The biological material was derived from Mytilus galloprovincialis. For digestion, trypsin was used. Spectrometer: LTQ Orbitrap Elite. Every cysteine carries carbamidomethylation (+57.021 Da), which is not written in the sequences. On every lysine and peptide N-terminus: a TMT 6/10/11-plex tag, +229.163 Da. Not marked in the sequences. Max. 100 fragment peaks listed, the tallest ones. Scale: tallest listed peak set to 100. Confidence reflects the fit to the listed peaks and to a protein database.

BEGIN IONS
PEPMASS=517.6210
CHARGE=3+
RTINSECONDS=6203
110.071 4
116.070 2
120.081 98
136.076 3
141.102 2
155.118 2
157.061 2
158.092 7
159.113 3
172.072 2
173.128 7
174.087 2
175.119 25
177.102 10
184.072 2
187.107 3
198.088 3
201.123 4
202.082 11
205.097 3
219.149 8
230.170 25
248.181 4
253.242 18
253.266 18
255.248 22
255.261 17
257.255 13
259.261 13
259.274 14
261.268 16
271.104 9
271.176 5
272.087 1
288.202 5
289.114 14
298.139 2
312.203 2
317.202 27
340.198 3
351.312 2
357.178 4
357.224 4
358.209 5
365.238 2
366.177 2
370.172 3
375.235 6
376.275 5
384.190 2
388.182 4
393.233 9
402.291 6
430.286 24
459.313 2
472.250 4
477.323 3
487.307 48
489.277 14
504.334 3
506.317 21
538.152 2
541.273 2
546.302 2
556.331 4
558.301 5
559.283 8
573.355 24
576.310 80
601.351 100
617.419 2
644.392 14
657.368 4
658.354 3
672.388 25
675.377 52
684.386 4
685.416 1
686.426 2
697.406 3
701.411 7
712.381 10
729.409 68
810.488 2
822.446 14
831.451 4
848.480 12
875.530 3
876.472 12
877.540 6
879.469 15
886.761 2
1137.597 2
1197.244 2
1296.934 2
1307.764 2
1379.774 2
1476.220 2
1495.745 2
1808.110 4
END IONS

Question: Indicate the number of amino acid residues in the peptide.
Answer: Length: 13 residues.

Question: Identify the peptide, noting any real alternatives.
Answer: SLGNAGFVSNSIR
Assignment confidence: very strong, 99%
Other possibilities: none found

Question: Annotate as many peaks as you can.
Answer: 601.351 is b4, 120.081 is immonium F, 576.310 is y5, 729.409 is b6, 675.377 is y6, 487.307 is b3, 317.202 is b1, 230.170 is tag ion, 672.388 is b5, 175.119 is y1, 430.286 is b2, 573.355 is a4, 879.469 is y8, 644.392 is a5, 489.277 is y4, 822.446 is y7, 289.114 is internal SNS, 876.472 is b7, 848.480 is a7, 202.082 is internal SN, 177.102 is internal GF-CO, 712.381 is b6-NH3, 271.104 is internal SNS-H2O, 559.283 is y5-NH3, 701.411 is a6, 158.092 is y1-NH3, 173.128 is internal SI-CO, 402.291 is a2, 375.235 is y3, 288.202 is y2, 358.209 is y3-NH3, 271.176 is y2-NH3, 558.301 is y5-H2O, 472.250 is y4-NH3, 657.368 is y6-H2O, 388.182 is internal VSNS, 201.123 is internal SI, 357.224 is y3-H2O, 187.107 is internal VS, 658.354 is y6-NH3, 159.113 is internal VS-CO, 205.097 is internal GF, 184.072 is internal SN-H2O, 174.087 is internal SN-CO, 459.313 is a3, 172.072 is internal GN

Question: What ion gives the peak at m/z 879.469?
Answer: m/z 879.469 corresponds to y8, i.e. the last 8 residues (GFVSNSIR), charge 1+.

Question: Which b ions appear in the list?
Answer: b1, b2, b3, b4, b5, b6 and b7.

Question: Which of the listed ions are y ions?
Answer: y1, y2, y3, y4, y5, y6, y7 and y8.